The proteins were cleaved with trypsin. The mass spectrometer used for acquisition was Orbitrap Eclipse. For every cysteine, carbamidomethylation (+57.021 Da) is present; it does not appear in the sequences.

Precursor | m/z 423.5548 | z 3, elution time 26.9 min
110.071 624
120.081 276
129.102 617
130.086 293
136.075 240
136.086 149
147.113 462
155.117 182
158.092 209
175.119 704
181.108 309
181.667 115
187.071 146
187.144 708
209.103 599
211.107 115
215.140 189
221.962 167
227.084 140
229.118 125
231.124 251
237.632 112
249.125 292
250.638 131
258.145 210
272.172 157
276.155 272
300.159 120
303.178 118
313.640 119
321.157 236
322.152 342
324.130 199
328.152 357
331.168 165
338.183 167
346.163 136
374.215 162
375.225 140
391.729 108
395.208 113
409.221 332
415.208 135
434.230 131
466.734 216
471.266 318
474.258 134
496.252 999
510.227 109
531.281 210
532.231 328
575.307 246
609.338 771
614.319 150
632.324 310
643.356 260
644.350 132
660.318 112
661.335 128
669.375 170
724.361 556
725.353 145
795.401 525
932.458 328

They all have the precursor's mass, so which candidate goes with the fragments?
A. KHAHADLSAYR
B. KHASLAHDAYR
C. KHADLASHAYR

A, sequence KHAHADLSAYR.

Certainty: 99%
Peak labels: 175.12 = y1 | 338.18 = y2 | 409.22 = y3 | 496.25 = y4 | 609.34 = y5 | 724.36 = y6 | 795.40 = y7 | 932.46 = y8 | 466.73 = y8^2 | 474.26 = b4 | 237.63 = b4^2 | 660.32 = b6 | 158.09 = y1-NH3 | 321.16 = y2-NH3 | 229.12 = b4-NH3^2 | 322.15 = b6-NH3^2 | 632.32 = a6 | 324.13 = int. HAD | 346.16 = int. HAH | 110.07 = immonium H | 136.08 = immonium Y